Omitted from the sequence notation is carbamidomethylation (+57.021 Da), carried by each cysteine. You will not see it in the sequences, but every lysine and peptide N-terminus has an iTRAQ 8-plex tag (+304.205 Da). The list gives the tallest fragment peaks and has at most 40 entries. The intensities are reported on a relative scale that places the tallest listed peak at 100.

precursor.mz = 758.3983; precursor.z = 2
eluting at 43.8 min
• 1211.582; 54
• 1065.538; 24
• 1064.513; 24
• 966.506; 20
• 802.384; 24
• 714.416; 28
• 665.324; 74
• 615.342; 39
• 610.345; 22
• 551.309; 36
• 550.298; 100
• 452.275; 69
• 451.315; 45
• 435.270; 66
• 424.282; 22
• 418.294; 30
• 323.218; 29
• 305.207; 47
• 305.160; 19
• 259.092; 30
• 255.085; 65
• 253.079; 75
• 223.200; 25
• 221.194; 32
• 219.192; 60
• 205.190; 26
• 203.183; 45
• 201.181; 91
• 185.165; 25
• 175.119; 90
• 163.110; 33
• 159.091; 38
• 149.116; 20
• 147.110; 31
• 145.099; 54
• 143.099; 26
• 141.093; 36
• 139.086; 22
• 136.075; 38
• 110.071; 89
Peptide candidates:
- FYVHN(+0.98)DIFR, probability 99%
Calculated monoisotopic mass: 1514.7825 Da | Mass error: -0.3 ppm | Explained intensity: 41% | Backbone bonds with an ion: 7 of 8 | Source protein: Putative ras GTPase-activating protein-binding protein 2 (C7M84_003738, A0A3R7P7H2) | Precursor neutral mass: 1514.782 Da | Order not fixed by the main ion series: I7-F8
Assigned peaks:
m/z 110.07: imm. H
m/z 136.08: imm. Y
m/z 175.12: y1
m/z 305.16: y2-NH3
m/z 424.28: a1
m/z 435.27: y3
m/z 452.28: b1
m/z 550.30: y4
m/z 615.34: b2
m/z 665.32: y5
m/z 714.42: b3
m/z 802.38: y6
m/z 966.51: b5
m/z 1064.51: y8

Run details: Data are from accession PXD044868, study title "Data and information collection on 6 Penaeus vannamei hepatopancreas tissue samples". Species: Penaeus vannamei. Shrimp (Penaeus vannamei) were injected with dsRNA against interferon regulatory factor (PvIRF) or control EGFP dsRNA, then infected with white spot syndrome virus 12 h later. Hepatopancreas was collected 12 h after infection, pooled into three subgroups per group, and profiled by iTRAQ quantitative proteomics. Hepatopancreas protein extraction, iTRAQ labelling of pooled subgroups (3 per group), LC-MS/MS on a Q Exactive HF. Experimental condition: material: hepatopancreas; treatment: white spot syndrome virus infection; time: 12 h post infection. The protease used was trypsin. MS/MS acquired on Q Exactive HF.